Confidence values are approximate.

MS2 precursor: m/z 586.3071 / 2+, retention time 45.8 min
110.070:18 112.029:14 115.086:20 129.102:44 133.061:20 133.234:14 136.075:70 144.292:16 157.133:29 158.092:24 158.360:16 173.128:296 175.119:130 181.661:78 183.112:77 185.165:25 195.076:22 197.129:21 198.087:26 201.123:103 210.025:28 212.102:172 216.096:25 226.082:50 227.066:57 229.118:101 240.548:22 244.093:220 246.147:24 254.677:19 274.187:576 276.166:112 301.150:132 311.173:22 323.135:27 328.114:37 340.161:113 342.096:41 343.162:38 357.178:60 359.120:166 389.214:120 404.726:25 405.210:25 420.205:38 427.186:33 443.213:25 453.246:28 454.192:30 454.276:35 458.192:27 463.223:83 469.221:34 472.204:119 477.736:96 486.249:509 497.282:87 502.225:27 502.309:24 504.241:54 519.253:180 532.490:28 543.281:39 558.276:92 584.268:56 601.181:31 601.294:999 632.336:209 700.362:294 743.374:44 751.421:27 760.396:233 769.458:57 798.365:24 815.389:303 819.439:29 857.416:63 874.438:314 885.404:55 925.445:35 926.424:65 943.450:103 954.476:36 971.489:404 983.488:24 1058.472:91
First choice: SLPNQLNETR
Assignment confidence: almost certain, 99%
Modified residues: none; Molecular formula: C48H82N16O18; Monoisotopic mass: 1170.5993 Da; Intensity explained: 36%; Bond coverage: 8 of 9; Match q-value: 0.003; Measured neutral mass: 1170.600 Da; Peptide ends: one end was not made by the enzyme
Peak identities:
| m/z | ion |
|---|---|
| 175.119 | y1 |
| 276.166 | y2 |
| 405.210 | y3 |
| 519.253 | y4 |
| 632.336 | y5 |
| 760.396 | y6 |
| 874.438 | y7 |
| 971.489 | y8 |
| 486.249 | y8++ |
| 201.123 | b2 |
| 158.092 | y1-NH3 |
| 502.225 | y4-NH3 |
| 743.374 | y6-NH3 |
| 857.416 | y7-NH3 |
| 477.736 | y8-NH3++ |
| 183.112 | b2-H2O |
| 173.128 | a2 |
| 340.161 | int(PNQ) |
| 357.178 | int(LNE) |
| 453.246 | int(LPNQ) |

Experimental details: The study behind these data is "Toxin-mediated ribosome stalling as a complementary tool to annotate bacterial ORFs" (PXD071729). Species of origin: Mycobacterium tuberculosis H37Rv. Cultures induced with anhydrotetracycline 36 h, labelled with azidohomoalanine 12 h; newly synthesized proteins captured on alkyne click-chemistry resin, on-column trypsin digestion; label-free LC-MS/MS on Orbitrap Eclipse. Protease: trypsin. Instrument | Orbitrap Eclipse.